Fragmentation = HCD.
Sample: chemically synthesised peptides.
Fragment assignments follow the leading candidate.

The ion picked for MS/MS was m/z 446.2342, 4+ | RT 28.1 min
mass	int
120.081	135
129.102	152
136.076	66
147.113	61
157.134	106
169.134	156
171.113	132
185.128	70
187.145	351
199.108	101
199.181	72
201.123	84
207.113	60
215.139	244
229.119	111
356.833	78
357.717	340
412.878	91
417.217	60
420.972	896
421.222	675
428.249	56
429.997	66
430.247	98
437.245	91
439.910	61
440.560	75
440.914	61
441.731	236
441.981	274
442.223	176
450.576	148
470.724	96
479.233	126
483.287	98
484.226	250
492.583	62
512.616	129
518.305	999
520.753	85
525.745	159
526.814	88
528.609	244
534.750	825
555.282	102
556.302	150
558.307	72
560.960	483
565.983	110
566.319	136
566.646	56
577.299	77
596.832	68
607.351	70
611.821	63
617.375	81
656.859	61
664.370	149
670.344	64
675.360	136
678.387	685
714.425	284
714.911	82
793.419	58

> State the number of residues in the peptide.
Number of residues: 16.

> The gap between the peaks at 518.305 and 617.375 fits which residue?
Gap: 99.070 | Match: valine (V) | Residue mass: 99.068

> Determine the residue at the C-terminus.
K, that is, lysine.

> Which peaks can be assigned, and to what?
147.113 y1, 518.305 y5, 617.375 y6, 714.425 y7, 357.717 y7 2+, 558.307 y10 2+, 675.360 y12 2+, 450.576 y12 3+, 528.609 y14 3+, 560.960 y15 3+, 420.972 y15 4+, 199.108 b2, 470.724 b8 2+, 534.750 b9 2+, 129.102 y1-H2O, 525.745 b9-H2O 2+, 171.113 a2, 441.731 parent-H2O 4+, 441.981 parent-NH3 4+, 120.081 Imm-F, 421.222 y15 4+ iso1

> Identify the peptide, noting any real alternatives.
TPSFPHC(cam)LQPVASRGK
Confidence in the match: almost certain, 99%